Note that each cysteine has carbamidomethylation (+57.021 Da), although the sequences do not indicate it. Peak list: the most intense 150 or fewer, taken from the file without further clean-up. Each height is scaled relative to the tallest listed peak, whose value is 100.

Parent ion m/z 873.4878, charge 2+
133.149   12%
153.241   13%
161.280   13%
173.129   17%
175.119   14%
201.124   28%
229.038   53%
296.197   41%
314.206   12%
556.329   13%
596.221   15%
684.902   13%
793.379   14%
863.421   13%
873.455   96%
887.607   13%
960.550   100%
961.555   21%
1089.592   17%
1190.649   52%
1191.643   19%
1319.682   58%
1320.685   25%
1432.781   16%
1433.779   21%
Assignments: 175.119 -> y1, 960.550 -> y8, 1089.592 -> y9, 1190.649 -> y10, 1319.682 -> y11, 1432.781 -> y12, 201.124 -> b2, 314.206 -> b3, 556.329 -> b5, 296.197 -> b3-H2O, 173.129 -> a2, 961.555 -> y8 isotope, 1191.643 -> y10 isotope, 1320.685 -> y11 isotope, 1433.779 -> y12 isotope
Peptide call: VTLIETEPLAEYVIR (confident)
Elemental formula: C80H132N18O25; Theoretical neutral mass: 1744.9611 Da; Intensity explained: 64%; Cleavages seen: 7 of 14; From protein: Receptor-type tyrosine-protein phosphatase T (PTPRT, O14522); Residues: 1013-1027; Organism: Homo sapiens; Precursor neutral mass: 1744.961 Da; Order not shown by the fragments: V1-T2, P8-I14

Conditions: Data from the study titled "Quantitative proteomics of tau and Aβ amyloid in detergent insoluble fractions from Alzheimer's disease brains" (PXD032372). The specimen is from Homo sapiens. Conditions of this sample: material: frontal cortex; clinical group: Alzheimer's disease. Protein cleavage by trypsin. MS/MS on Orbitrap Eclipse, fragmentation by HCD.